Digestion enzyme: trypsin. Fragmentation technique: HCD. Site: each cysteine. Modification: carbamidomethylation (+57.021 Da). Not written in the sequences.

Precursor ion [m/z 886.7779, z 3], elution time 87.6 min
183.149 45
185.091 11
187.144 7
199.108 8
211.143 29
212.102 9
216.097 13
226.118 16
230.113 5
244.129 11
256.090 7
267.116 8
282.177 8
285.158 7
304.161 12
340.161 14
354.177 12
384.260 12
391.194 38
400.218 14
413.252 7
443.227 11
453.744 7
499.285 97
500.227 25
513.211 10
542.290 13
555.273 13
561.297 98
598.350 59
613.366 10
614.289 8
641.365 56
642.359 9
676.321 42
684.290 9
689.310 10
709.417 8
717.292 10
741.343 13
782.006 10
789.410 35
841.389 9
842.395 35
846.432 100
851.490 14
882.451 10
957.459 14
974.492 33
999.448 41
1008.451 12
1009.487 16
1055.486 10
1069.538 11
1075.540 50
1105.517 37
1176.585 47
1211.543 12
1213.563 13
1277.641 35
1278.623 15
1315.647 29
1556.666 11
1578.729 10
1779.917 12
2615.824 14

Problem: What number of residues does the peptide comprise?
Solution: Number of residues: 26.

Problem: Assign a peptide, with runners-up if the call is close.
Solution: (+43.01)-VDKGVVPLAGTDGETTTQGLDGLSER
Chance of being right: 0.99

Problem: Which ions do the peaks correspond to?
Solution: y2 304.161 | y3 391.194 | y5 561.297 | y6 676.321 | y7 789.410 | y8 846.432 | y9 974.492 | y10 1075.540 | y11 1176.585 | y12 1277.641 | y15 1578.729 | y20^2 1009.487 | b4 443.227 | b5 542.290 | b6 641.365 | b8 851.490 | y4-NH3^2 244.129 | y9-NH3 957.459 | b3-NH3^2 185.091 | a2 230.113 | a6 613.366 | int. PL-CO 183.149 | int. PL 211.143 | int. KGVV 384.260 | int. DKGV 400.218

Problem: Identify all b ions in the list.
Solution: b4, b5, b6 and b8.

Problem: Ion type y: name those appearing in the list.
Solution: y2, y3, y5, y6, y7, y8, y9, y10, y11, y12, y15 and y20.

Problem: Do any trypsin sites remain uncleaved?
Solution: 1, after K3.

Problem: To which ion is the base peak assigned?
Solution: What appears at m/z 846.432 is y8, namely the last 8 residues (GLDGLSER), charge 1+.